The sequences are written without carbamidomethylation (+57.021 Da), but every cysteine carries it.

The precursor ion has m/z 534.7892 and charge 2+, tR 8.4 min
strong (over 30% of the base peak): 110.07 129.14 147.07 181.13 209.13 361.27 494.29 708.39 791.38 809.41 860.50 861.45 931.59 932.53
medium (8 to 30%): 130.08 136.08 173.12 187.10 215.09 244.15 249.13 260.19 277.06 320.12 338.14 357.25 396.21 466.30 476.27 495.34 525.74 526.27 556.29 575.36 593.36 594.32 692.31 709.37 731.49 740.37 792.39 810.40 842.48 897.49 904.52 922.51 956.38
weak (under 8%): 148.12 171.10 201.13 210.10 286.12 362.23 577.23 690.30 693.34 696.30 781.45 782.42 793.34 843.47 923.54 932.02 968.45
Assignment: HAEGVVDTLK, 0.99
PTMs: none
Elemental formula: C46H77N13O16
Monoisotopic mass: 1067.5611 Da
Precursor error: +2.5 ppm
Intensity explained: 66%
Bond coverage: 8 of 9
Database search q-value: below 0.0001
Taxon: Nitrosopumilus maritimus
Fragment ions:
y1-H2O+: 129.14
y1+: 147.07
a2+: 181.13
b2+: 209.13
y2+: 260.19
b3-H2O+: 320.12
b3+: 338.14
y3+: 361.27
y3+ M+1: 362.23
y9++ or a5+: 466.30
y4+: 476.27
b5+: 494.29
b5+ M+1: 495.34
precursor-H2O++: 525.74
y5+ or b6-H2O+: 575.36
b6+: 593.36
b6+ M+1: 594.32
b7-H2O+: 690.30
b7+: 708.39
b7+ M+1: 709.37
y7+: 731.49
a8+: 781.45
b8-H2O+: 791.38
b8-H2O+ M+1: 792.39
b8+: 809.41
b8+ M+1: 810.40
y8-H2O+: 842.48
y8+: 860.50
y8+ M+1: 861.45
b9-H2O+: 904.52
b9+: 922.51
b9+ M+1: 923.54
y9+: 931.59

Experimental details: The material is from Nitrosopumilus maritimus SCM1. Sample details: strain: SCM1; material: whole cells; medium: trace metal clean medium with 1 mM ammonia. The digesting enzyme was trypsin. Data acquired on Orbitrap Fusion. Fragment tolerance: 0.5 m/z.